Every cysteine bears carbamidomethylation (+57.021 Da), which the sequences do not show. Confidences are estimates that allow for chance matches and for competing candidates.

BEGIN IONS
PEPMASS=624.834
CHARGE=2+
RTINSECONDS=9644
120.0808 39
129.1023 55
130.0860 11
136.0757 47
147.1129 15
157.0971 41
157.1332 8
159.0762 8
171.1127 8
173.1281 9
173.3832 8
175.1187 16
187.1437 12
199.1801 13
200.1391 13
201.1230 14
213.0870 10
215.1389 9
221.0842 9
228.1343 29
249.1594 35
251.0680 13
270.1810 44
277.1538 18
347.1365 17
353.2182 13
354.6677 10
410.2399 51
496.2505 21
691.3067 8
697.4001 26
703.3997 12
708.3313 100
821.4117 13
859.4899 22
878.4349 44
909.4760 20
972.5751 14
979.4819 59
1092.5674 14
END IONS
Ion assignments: 175.12 -> y1 +R, 496.25 -> y4 +TYG, 708.33 -> y6 +PD, 354.67 -> y6^2+, 821.41 -> y7 +L, 878.43 -> y8 +G, 979.48 -> y9 +T, 1092.57 -> y10 +I, 157.10 -> b1 +(+43.01)-I, 270.18 -> b2 +I, 691.31 -> y6-NH3, 353.22 -> b3-H2O, 410.24 -> b4-H2O, 129.10 -> a1, 159.08 -> internal TG, 171.11 -> internal GL, 187.14 -> internal IT-CO, 213.09 -> internal PD, 215.14 -> internal IT, 136.08 -> imm(Y)
Match: (+43.01)-IITGLPDTYGR (prob. 0.85)
Mods: carbamylation on the N-terminus; Bonds covered: 7 of 10; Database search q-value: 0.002; Stretches of unproven order: P6-D7, T8-G10

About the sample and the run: Sample conditions: organism: human gut microbiota; material: fecal microbes (stool). The proteins had been digested by trypsin. Spectra were acquired by HCD fragmentation; the instrument was Orbitrap Fusion.